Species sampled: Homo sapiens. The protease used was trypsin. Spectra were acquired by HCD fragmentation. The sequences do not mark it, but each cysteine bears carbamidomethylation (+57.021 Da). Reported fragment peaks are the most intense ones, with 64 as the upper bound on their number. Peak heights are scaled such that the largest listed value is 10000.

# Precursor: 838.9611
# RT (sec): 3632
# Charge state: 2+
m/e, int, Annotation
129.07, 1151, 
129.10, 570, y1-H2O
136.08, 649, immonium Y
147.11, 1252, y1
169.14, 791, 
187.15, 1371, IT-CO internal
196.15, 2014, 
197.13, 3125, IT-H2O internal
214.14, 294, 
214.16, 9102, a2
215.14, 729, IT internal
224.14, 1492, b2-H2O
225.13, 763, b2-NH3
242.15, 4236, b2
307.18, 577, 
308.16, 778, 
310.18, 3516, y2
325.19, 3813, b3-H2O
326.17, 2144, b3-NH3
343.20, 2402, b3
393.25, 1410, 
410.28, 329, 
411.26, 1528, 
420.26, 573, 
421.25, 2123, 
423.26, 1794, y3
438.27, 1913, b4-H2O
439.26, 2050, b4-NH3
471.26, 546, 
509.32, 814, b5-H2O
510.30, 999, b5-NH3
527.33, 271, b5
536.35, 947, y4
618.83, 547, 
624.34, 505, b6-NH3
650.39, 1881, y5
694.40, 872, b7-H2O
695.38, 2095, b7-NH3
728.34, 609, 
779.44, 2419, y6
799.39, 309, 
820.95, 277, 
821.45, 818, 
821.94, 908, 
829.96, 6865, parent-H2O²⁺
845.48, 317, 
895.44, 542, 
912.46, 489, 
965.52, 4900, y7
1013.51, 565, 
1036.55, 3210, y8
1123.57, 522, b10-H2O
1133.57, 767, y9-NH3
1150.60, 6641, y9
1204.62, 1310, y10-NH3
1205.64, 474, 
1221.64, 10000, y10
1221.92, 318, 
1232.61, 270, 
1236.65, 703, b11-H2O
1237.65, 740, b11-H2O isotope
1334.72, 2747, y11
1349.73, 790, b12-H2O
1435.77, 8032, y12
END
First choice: QITIANAWENLLYK
Confidence: secure, 99%
Elemental formula: C78H121N19O22; Calculated monoisotopic mass: 1675.8934 Da; Error: +8.5 ppm; Protein match: Tigger transposable element-derived protein 7 (TIGD7, Q6NT04); Protein positions: 392-405; Taxon: Homo sapiens; Stretches of unproven order: Q1-I2